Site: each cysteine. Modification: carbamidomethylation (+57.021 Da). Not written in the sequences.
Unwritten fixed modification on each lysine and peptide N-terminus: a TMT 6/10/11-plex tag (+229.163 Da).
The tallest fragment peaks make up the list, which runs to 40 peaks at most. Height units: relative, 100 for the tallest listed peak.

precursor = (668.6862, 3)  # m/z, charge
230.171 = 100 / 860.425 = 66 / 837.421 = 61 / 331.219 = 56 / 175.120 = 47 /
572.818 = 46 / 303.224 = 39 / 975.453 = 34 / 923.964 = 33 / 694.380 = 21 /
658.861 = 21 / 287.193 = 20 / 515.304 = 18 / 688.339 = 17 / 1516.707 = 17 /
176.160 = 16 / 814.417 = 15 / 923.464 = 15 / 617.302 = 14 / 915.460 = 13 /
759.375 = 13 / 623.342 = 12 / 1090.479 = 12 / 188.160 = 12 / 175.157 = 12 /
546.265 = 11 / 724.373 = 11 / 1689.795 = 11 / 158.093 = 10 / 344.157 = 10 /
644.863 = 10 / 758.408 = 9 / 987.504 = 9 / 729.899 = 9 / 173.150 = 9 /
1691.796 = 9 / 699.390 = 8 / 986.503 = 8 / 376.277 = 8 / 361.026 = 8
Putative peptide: TPEKN[Deamidated]DTAAAGQGER
How sure: almost certain, 99%
Modifications: deamidation on N5
Molecular formula: C77[13C]8H140N22[15N]2O31
Monoisotopic mass: 2003.0325 Da
Mass error: +2.1 ppm
Explained intensity: 78%
Bonds covered: 11 of 14
Source protein: Integrin alpha-V (Itgav, P43406)
Residues: 865-879
Protein's organism: Mus musculus
Fragment annotation: 158.093: y1-NH3+, 175.120: y1+, 230.171: whole tag, 303.224: a1+, 331.219: b1+, 344.157: y3-NH3+, 515.304: b5++, 546.265: y5+, 572.818: b6++, 617.302: y6+, 623.342: b7++, 658.861: b8++, 688.339: y7+, 694.380: b9++, 699.390: int PEKN[Deamidated], 724.373: y12++, 729.899: b10++, 758.408: b11++, 759.375: y8+, 814.417: int PEKN[Deamidated]D, 837.421: y14++, 860.425: y9+, 915.460: int PEKN[Deamidated]DT, 975.453: y10+, 1090.479: y11+

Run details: This sample is of Mus musculus origin. Sample details: strain: C57BL/6J; material: pancreatic islets.